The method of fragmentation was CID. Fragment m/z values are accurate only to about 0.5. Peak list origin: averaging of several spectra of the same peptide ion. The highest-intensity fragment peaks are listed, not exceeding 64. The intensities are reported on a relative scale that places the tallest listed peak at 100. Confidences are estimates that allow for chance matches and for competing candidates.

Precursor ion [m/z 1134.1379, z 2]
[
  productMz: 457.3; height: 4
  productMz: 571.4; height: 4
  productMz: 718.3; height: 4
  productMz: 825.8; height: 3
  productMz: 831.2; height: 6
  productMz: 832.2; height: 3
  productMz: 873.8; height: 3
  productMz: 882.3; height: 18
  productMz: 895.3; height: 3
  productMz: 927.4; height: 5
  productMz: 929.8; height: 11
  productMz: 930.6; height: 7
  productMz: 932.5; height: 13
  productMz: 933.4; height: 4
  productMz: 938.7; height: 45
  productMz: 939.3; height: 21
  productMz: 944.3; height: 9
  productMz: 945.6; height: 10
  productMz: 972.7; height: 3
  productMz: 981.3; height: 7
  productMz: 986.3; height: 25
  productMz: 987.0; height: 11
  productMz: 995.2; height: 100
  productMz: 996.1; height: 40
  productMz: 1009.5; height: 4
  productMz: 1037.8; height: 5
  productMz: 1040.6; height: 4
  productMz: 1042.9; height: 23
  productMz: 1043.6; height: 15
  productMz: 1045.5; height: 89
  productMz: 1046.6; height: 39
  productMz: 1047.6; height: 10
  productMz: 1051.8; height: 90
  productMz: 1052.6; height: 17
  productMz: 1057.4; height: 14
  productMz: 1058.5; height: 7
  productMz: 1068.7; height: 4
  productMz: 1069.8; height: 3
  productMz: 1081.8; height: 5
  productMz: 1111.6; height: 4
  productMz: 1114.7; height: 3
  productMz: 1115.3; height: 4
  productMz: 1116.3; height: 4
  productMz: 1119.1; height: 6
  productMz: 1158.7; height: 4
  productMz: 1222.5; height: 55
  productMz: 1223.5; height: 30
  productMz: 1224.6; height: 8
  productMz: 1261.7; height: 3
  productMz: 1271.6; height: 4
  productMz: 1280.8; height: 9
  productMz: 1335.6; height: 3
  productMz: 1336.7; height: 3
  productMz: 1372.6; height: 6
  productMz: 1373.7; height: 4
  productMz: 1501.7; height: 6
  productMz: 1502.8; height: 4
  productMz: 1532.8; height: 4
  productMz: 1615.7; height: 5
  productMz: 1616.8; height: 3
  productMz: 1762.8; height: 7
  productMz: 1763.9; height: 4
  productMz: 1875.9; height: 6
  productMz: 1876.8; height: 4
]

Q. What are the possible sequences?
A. IGIVELAHVLPTEENFLLLF
Probability correct: 99%

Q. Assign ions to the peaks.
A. 882.3 [b16++], 895.3 [y7], 932.5 [b9], 933.4 [b9 13C], 938.7 [b17++], 995.2 [b18++], 1045.5 [b10], 1046.6 [b10 13C], 1051.8 [b19++], 1222.5 [y10], 1223.5 [y10 13C], 1335.6 [y11], 1336.7 [y11 13C], 1372.6 [b13], 1373.7 [b13 13C], 1501.7 [b14], 1502.8 [b14 13C], 1615.7 [b15], 1616.8 [b15 13C], 1762.8 [b16], 1763.9 [b16 13C], 1875.9 [b17], 1876.8 [b17 13C]

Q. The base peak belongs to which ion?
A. m/z 995.2 is b18++: the first 18 residues (IGIVELAHVLPTEENFLL), charge 2+.

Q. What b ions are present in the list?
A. b9, b10, b13, b14, b15, b16, b17, b18 and b19.